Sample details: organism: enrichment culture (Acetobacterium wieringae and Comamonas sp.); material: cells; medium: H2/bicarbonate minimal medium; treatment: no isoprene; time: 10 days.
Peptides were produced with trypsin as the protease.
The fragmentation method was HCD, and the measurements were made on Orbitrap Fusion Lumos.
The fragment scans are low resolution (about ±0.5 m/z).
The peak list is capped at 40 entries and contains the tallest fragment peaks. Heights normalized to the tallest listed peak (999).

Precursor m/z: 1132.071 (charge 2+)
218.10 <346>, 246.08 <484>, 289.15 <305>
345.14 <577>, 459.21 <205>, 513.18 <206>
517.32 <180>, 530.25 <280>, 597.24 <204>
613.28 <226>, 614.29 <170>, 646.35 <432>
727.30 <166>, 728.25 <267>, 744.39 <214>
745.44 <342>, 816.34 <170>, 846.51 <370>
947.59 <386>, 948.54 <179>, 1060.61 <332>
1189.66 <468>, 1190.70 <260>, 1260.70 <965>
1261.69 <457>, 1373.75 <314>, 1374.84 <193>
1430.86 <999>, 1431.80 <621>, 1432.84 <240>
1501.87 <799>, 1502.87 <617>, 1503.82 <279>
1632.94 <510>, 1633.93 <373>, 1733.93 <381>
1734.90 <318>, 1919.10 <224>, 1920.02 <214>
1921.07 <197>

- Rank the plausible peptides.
  #1 NMVNATMAGLAELTTVEEVAAK [99%]

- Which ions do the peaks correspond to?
  a2 or y2 (218.10), b2 (246.08), y3 (289.15), b3 (345.14), b4 (459.21), b5-NH3 (513.18), y5 (517.32), b5 (530.25), b6-H2O (613.28), y6 (646.35), b7-H2O (744.39), y7 (745.44), b8-NH3 (816.34), y8 (846.51), y9 (947.59), y9 isotope (948.54), y10 (1060.61), y11 (1189.66), y11 isotope (1190.70), y12 (1260.70), y12 isotope (1261.69), y13 (1373.75), y13 isotope (1374.84), y14 (1430.86), y14 isotope (1431.80), y15 (1501.87), y15 isotope (1502.87), y16 (1632.94), y16 isotope (1633.93), y17 (1733.93), y17 isotope (1734.90), y19 (1919.10), y19 isotope (1920.02)

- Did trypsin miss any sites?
  No site was missed.

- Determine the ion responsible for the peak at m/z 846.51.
  The peak at m/z 846.51 is the ion y8, which here means the last 8 residues (TVEEVAAK), charge 1+.

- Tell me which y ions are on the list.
  y3, y5, y6, y7, y8, y9, y10, y11, y12, y13, y14, y15, y16, y17 and y19.

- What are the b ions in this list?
  b2, b3, b4 and b5.